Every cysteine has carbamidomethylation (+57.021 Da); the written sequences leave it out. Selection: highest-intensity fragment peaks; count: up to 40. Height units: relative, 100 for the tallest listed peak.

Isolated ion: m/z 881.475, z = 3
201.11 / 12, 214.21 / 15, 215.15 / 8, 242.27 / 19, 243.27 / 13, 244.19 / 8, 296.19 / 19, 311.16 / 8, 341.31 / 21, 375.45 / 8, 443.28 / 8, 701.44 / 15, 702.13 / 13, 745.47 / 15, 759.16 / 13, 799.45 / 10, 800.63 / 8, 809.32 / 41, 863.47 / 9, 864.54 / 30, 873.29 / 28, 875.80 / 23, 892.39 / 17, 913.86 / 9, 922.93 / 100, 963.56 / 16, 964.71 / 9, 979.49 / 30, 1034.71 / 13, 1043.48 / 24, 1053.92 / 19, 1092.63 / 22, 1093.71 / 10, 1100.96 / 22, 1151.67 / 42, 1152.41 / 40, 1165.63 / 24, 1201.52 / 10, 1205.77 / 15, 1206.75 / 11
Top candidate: VTLEDQIVQTNPVLEAFGNAKTVR (secure)
Modifications: none
Calculated monoisotopic mass: 2641.4075 Da
Share of listed intensity explained: 55%
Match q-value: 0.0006
Observed mass: 2641.403 Da
Identified fragments:
201.11: b2
296.19: b3-H2O
443.28: b4
701.44: y13^2
745.47: y7
799.45: b7
809.32: y15^2
873.29: y16^2
892.39: y8
922.93: y17^2
963.56: y9
964.71: y9 13C
979.49: y18^2
1043.48: y19^2
1092.63: y10
1093.71: y10 13C
1100.96: y20^2
1205.77: y11
1206.75: y11 13C

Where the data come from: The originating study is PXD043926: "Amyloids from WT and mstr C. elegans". Sample organism: Caenorhabditis elegans. Experimental condition: strain: N2; genotype: wild type; material: whole worms; time: young adult; extract: amyloid enrichment (water-recovered, NaCl-precipitated insoluble fraction). Enzyme used for proteolysis: trypsin. These are HCD spectra acquired on Orbitrap Fusion Lumos. The fragment scans are low resolution (about ±0.5 m/z).